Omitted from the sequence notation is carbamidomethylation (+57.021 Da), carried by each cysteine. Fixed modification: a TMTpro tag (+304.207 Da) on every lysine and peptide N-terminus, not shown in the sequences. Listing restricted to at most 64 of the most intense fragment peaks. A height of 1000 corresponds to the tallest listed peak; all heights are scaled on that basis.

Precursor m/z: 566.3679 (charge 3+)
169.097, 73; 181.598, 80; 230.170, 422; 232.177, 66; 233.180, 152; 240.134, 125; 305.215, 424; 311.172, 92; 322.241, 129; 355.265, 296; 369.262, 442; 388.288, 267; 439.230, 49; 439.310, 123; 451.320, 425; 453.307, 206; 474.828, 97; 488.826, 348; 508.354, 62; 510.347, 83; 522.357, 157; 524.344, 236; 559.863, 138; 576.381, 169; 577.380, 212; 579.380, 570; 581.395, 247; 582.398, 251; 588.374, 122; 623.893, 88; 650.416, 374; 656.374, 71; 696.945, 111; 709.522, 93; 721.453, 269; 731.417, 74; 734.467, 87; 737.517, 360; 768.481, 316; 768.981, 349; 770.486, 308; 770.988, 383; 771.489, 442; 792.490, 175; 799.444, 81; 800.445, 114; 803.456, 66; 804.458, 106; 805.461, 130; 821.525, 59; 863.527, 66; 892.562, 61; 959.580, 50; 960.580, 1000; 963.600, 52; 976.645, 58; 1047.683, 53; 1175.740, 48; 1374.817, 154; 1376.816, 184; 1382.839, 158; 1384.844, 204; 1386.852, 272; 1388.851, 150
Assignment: KPAAAAGAK
Certainty: 99%
Chemical formula: C58[13C]21H136N14[15N]6O19 | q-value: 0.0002 | Observed mass: 1696.082 Da | Order taken from the database: none
Explained peaks:
ion	m/z
y1+	451.320
y2+	522.357
y3+	579.380
y4+	650.416
y5+	721.453
y6+	792.490
y7+	863.527
y8+	960.580
b1+	737.517
b1++	369.262
b3++	453.307
b4+	976.645
b4++	488.826
b5+	1047.683
b5++	524.344
b6++	559.863
b7+	1175.740
b7++	588.374
b8++	623.893
a1+	709.522
internal PA	169.097
internal PAA	240.134
internal PAAA	311.172
internal PAAAAG	439.230
cleaved tag	305.215

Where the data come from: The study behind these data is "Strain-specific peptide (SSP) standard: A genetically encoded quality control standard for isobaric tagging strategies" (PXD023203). Sample: Mus musculus. The sample: material: liver; mixed channels: liver from 8 mouse strains (129S1/SvImJ, A/J, C57BL/6J, CAST/EiJ, NOD/ShiLtJ, NZO/HlLtJ, PWK/PhJ, WSB/EiJ). The digestion used trypsin. Run on Orbitrap Eclipse, fragmented with HCD.